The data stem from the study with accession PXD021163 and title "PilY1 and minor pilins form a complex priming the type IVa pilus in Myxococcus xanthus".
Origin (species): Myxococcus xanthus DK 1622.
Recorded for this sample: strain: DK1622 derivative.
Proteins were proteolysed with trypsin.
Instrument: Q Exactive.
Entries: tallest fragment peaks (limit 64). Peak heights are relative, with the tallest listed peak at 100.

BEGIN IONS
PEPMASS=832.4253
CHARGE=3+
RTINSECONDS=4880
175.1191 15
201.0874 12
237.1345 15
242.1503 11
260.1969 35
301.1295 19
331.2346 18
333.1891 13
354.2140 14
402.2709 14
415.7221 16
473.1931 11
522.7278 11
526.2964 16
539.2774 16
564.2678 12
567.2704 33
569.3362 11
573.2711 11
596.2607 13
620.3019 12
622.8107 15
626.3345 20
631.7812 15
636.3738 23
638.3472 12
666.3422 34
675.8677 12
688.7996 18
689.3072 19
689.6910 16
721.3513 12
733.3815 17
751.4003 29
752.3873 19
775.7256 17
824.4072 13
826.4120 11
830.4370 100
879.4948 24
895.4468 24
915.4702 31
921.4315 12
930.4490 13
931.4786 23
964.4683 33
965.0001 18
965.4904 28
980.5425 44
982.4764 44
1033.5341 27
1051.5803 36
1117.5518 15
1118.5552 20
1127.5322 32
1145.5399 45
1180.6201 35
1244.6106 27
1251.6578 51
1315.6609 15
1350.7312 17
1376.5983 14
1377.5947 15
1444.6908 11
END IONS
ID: GIAGMHVSAASYVAEATKDYAAALK
Estimated confidence: 99%
Elemental formula: C110H175N29O35S; Theoretical neutral mass: 2494.2526 Da; Mass error: +0.6 ppm; Backbone bonds with an ion: 19 of 24; Protein's organism: Myxococcus xanthus; Order not shown by the fragments: G1-I2, G4-M5, S8-A9, Y20-A21, L24-K25
Annotation:
201.0874 → internal AE
237.1345 → internal HV
242.1503 → b3
260.1969 → y2
331.2346 → y3
402.2709 → y4
526.2964 → y10^2
539.2774 → a6
564.2678 → b12-H2O^2
567.2704 → b6
573.2711 → b12^2
622.8107 → b13^2
626.3345 → y12^2
636.3738 → y6
638.3472 → a7
666.3422 → b7
675.8677 → y13^2
733.3815 → y7-H2O
751.4003 → y7
775.7256 → y23^3
824.4072 → b9
826.4120 → precursor-H2O^3
879.4948 → y8
895.4468 → b10
915.4702 → y18^2
930.4490 → b19^2
964.4683 → b11-H2O
965.0001 → y19^2
980.5425 → y9
982.4764 → b11
1033.5341 → y20^2
1051.5803 → y10
1117.5518 → a12
1118.5552 → a12 13C
1127.5322 → b12-H2O
1145.5399 → b12
1180.6201 → y11
1244.6106 → b13
1251.6578 → y12
1315.6609 → b14
1350.7312 → y13
1444.6908 → b15